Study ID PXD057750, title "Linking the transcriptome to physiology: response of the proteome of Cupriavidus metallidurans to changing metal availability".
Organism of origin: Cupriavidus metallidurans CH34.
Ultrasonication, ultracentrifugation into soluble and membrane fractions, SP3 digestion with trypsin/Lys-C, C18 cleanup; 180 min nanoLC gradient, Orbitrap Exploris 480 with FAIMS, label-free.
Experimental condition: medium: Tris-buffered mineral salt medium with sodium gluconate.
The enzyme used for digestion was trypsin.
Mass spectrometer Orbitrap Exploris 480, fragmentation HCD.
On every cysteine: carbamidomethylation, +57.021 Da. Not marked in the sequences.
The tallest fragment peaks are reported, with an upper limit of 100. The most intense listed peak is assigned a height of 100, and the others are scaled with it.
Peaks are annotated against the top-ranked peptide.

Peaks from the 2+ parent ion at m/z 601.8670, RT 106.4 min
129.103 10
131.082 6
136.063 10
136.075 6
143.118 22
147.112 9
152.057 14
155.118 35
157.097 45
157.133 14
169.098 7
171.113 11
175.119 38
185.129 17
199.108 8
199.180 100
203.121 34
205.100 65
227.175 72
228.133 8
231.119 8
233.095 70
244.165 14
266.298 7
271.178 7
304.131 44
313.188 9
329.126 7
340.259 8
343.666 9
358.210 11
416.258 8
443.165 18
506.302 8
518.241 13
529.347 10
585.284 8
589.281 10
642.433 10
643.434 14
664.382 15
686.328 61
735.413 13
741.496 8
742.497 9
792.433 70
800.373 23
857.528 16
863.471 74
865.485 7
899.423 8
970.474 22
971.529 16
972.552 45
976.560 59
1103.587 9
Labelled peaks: y1 +R (175.12); y4 +FAL (506.30); y6 +SA (664.38); y7 +A (735.41); y8 +G (792.43); y9 +A (863.47); y10 +I (976.56); b2 +LI (227.18); b3 +I (340.26); y2-NH3 (271.18); a2 (199.18); int(IAGA) (313.19)
Putative IDs:
- LIIAGASAFALR (almost certain, 99%)
Molecular formula: C56H95N15O14 | Bond coverage: 7 of 11 | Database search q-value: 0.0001 | From protein: Serine hydroxymethyltransferase (glyA, Q1LJX3) | Neutral mass: 1201.719 Da